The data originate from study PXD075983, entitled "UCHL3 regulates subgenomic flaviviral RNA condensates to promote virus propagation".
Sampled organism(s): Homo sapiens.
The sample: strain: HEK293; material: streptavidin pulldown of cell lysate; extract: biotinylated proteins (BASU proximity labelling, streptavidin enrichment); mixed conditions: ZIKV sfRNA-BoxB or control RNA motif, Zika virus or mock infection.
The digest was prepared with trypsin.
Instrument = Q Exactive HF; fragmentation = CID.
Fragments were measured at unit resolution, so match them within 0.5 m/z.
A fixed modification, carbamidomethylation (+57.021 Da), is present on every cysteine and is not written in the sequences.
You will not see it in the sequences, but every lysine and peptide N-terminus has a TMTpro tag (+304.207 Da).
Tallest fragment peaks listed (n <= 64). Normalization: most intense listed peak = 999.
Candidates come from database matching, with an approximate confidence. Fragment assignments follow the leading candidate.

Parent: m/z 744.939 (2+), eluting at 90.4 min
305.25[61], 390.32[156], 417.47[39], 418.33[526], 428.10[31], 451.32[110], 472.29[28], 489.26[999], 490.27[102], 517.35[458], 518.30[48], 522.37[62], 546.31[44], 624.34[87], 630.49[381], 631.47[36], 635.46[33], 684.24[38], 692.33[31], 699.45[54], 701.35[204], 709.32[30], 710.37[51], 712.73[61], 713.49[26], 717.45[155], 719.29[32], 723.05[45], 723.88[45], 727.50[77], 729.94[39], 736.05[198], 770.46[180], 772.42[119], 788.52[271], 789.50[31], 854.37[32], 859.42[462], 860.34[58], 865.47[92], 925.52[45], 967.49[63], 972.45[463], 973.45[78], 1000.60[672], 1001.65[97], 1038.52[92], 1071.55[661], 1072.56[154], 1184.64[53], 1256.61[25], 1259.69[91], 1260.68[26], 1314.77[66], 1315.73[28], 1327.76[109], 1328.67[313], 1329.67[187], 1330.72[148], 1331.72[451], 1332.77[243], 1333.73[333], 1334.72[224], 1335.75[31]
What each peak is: y4 at 489.26 | y6 +PD at 701.35 | y7 +A at 772.42 | y8 +S at 859.42 | y9 +I at 972.45 | y10 +V at 1071.55 | b1 +L at 418.33 | b2 +V at 517.35 | b3 +I at 630.49 | b4 +S at 717.45 | b5 +A at 788.52 | b7 +PD at 1000.60 | b10 +SQV at 1314.77 | y4-NH3 at 472.29 | y6-NH3 at 684.24 | b4-H2O at 699.45 | b5-H2O at 770.46 | a1 at 390.32 | prec-H2O++ at 736.05 | y4 13C at 490.27 | b2 13C at 518.30 | b3 13C at 631.47 | b5 13C at 789.50 | y8 13C at 860.34 | y9 13C at 973.45 | b7 13C at 1001.65 | y10 13C at 1072.56 | b10 13C at 1315.73
Best match: LVISAPDSQVR - 99%
PTMs: only the fixed ones | Molecular formula: C59[13C]7H114N16[15N]2O20 | Matched intensity: 66% | Cleavages seen: 7 of 10 | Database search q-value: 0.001